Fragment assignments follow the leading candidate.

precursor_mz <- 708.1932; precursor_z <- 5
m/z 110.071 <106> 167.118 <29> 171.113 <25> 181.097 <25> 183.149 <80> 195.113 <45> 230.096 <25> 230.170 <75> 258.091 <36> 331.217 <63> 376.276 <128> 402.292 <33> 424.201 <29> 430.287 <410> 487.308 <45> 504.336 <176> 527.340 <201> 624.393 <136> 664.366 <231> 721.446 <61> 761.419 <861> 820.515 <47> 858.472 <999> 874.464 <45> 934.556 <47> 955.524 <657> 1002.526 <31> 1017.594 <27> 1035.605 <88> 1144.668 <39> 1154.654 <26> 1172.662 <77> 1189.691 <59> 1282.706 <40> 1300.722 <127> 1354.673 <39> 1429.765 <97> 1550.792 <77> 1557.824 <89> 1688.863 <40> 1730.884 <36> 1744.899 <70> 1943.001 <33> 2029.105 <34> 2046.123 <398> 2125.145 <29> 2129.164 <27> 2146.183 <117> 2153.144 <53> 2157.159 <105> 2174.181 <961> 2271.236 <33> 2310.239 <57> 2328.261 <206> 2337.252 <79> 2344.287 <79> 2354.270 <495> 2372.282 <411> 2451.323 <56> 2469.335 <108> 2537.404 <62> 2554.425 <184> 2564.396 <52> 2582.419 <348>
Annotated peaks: y1 +K(tmt) (376.276), y2 +Q (504.336), y3 +C(cam) (664.366), y4 +P (761.419), y5 +P (858.472), y6 +P (955.524), b1 +(tmt)-T (331.217), b2 +V (430.287), b3 +P (527.340), b4 +P (624.393), b5 +P (721.446), b6 +V (820.515), b7 +N (934.556), b8 +T (1035.605), b9 +H (1172.662), b10 +Q (1300.722), b11 +E (1429.765), b12 +Q (1557.824), b13 +M (1688.863), b14 +K(tmt) (2046.123), b15 +Q (2174.181), b16 +P (2271.236), b17 +T (2372.282), b18 +P (2469.335), b19 +L (2582.419), y2-17 (487.308), b8-18 (1017.594), b9-18 (1154.654), b10-18 (1282.706), b14-17 (2029.105), b15-17 (2157.159), b17-18 (2354.270), b18-18 (2451.323), b19-18 (2564.396), a2 (402.292), a9 (1144.668), a15 (2146.183), a17 (2344.287), a19 (2554.425), internal PP-28 (167.118), internal PP (195.113), internal PC(cam)-28 (230.096), internal PC(cam) (258.091), immonium H (110.071), whole tag (230.170)
First choice: (tmt)-TVPPPVNTHQEQMK(tmt)QPTPLPPPC(cam)QK(tmt)
Conf.: almost certain, 99%
Chemical formula: C149[13C]12H261N38[15N]3O43S2 | Share of listed intensity explained: 89% | Organism: Homo sapiens | Order not shown by the fragments: none

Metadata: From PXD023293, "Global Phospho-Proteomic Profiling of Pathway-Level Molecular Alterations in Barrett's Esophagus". organism=Homo sapiens. Protein cleavage by trypsin. Acquisition was done on Q Exactive HF-X. Fragments with a clear isotope pattern were recalculated as singly charged ions.